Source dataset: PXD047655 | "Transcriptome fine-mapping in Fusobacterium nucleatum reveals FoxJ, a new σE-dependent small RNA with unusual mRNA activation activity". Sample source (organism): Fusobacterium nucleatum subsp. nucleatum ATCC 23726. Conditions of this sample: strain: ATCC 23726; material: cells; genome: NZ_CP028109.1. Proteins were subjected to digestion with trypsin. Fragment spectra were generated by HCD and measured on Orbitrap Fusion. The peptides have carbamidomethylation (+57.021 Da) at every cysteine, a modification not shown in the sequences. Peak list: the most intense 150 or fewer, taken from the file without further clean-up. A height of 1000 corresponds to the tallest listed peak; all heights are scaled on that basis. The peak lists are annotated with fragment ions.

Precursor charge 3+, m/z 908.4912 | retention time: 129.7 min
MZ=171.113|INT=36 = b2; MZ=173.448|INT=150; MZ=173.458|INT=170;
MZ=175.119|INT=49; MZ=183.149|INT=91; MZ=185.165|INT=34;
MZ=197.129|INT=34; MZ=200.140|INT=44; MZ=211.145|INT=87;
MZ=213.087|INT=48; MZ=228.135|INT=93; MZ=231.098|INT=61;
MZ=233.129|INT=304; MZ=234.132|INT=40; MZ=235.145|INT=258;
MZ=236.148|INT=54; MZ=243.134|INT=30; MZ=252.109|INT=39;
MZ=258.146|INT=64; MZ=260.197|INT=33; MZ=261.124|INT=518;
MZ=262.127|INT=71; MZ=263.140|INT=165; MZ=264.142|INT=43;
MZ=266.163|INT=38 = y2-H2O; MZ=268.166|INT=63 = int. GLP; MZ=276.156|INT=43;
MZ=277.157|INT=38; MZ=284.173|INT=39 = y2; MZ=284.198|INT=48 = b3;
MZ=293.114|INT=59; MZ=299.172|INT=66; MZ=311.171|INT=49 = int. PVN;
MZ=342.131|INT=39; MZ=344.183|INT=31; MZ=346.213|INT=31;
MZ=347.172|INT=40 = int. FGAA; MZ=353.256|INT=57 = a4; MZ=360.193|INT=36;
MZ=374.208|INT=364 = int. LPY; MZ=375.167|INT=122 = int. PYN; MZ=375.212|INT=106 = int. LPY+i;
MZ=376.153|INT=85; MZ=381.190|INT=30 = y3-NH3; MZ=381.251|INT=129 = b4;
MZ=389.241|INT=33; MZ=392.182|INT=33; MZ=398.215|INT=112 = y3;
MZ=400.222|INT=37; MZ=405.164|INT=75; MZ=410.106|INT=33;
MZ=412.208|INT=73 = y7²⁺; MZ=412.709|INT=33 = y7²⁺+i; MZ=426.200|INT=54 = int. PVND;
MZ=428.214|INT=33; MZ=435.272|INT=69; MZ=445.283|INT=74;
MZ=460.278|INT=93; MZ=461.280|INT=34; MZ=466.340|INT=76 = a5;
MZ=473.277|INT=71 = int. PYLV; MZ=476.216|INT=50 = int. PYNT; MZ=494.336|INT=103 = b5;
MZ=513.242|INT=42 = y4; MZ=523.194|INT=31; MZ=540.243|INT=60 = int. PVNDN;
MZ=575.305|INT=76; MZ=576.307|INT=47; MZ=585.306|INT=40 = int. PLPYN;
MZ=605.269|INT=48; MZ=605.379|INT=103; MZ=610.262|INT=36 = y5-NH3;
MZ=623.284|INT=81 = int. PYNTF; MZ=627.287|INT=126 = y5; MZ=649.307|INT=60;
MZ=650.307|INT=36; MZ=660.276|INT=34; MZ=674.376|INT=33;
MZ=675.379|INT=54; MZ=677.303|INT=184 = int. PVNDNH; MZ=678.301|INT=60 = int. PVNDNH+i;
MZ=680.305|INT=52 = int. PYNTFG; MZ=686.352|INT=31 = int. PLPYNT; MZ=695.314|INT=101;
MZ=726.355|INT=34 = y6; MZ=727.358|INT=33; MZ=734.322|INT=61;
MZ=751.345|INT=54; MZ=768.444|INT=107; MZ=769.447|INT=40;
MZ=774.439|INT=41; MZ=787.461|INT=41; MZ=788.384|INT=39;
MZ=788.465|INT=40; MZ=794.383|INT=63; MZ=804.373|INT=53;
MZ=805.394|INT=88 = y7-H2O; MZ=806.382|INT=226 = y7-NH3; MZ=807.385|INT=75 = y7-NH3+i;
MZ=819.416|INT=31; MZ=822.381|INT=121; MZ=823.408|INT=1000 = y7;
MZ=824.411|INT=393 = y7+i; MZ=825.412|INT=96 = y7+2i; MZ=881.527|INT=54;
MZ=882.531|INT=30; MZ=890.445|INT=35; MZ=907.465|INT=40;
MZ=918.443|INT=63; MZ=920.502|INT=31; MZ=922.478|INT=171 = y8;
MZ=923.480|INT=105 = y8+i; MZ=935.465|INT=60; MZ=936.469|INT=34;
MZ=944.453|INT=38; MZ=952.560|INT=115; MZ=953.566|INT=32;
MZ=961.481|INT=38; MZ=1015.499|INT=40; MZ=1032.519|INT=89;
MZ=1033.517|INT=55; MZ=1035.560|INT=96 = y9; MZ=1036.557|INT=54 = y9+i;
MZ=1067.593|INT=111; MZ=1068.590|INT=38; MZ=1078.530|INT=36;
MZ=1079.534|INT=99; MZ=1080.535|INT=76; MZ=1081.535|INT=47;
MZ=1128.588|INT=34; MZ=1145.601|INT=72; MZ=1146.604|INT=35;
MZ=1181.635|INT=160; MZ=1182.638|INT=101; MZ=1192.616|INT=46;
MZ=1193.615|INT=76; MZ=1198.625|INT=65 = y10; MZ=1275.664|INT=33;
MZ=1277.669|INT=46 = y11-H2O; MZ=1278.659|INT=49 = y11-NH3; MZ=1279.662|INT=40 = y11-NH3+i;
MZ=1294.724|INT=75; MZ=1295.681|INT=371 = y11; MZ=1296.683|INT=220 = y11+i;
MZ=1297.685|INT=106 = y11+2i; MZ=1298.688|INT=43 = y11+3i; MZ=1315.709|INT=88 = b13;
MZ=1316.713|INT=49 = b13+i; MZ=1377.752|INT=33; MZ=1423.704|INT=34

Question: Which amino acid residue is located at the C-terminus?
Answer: K (lysine).

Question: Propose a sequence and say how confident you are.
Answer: LGLPLPYNTFGAAIPYLVPVNDNHK
Match confidence: 99%
Other possibilities: none
Probably co-isolated: LDM(ox)M(ox)LNDALYGILFR [z=2] - y1 175.119, b3 376.153, y3 435.272, b4 523.194, y5 605.379, y6 768.444, y7 881.527, y8 952.560, y9 1067.593, y10 1181.635, y11 1294.724